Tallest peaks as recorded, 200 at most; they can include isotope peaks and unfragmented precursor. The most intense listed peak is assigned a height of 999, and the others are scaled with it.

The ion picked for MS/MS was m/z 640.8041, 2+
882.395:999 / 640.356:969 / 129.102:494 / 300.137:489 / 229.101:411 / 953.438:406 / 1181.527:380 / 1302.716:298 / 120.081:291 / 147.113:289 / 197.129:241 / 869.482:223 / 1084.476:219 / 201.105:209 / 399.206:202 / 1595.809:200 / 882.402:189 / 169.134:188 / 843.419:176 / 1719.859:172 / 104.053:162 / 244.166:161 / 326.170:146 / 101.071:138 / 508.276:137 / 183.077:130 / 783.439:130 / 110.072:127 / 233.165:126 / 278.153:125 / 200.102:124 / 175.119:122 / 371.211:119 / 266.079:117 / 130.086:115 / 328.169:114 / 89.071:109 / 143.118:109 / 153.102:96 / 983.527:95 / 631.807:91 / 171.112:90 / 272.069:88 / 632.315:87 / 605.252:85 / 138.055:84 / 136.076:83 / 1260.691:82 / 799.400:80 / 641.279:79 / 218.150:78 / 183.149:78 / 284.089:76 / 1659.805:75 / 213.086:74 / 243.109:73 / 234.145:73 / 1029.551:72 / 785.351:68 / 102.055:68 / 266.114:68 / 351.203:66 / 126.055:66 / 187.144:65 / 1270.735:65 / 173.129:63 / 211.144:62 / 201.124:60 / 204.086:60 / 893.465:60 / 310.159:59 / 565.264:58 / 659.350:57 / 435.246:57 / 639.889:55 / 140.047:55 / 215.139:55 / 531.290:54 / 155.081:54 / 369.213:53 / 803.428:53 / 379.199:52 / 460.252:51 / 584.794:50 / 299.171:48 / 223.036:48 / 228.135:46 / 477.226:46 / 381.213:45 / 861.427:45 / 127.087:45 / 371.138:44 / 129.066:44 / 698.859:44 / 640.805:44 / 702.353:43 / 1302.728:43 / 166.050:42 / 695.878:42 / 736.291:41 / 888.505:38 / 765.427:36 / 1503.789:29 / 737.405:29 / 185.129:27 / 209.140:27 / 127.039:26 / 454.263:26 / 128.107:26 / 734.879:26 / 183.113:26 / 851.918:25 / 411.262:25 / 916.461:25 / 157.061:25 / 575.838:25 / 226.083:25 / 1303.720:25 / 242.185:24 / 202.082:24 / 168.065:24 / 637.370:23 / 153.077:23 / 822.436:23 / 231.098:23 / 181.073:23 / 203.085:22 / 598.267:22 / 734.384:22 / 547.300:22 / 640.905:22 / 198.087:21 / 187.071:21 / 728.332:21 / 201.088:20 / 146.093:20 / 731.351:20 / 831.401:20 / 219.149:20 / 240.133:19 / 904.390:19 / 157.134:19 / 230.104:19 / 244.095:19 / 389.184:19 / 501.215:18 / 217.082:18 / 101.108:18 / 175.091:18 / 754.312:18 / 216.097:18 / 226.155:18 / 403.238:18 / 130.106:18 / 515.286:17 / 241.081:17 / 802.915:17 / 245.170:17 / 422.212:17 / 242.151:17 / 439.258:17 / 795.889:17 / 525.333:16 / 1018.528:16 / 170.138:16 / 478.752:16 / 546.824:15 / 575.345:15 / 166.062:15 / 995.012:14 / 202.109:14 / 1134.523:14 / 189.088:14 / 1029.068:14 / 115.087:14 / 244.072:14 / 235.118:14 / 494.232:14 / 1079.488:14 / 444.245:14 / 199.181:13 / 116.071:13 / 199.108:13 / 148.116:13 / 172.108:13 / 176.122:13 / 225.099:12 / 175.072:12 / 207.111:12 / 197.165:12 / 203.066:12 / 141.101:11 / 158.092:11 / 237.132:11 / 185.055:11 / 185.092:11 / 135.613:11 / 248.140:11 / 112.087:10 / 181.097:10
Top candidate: VPMAPGYSAEMK (prob. 0.99)
Elemental formula: C56H89N13O17S2 | Backbone bonds with an ion: 9 of 11 | Source protein: Mitochondrial enolase superfamily member 1 (NEMVEDRAFT_v1g157829, A7RF96) | Stretches of unproven order: S8-E10
Fragment matches:
* 129.102 = y1-H2O
* 300.137 = internal PMA
* 953.438 = y9
* 1181.527 = y11
* 147.113 = y1
* 197.129 = b2
* 1084.476 = y10
* 399.206 = b4
* 882.402 = y8
* 169.134 = a2
* 104.053 = Imm-M
* 278.153 = y2
* 371.211 = a4
* 130.086 = y1-NH3
* 328.169 = b3
* 605.252 = internal PGYSAE
* 136.076 = Imm-Y
* 785.351 = y7
* 102.055 = Imm-E
* 310.159 = b3-H2O
* 565.264 = y5
* 477.226 = y9(2+)
* 640.805 = p(2+)
* 728.332 = y6
* 389.184 = y3-H2O
* 101.108 = Imm-K
* 130.106 = y1-H2O iso1
* 170.138 = a2 iso1
* 148.116 = y1 iso1

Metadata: Species: Nematostella vectensis. The proteins were cleaved with trypsin. Tandem mass spectra were obtained on Q Exactive. Where isotope peaks gave a fragment's charge, it was converted to its singly charged m/z.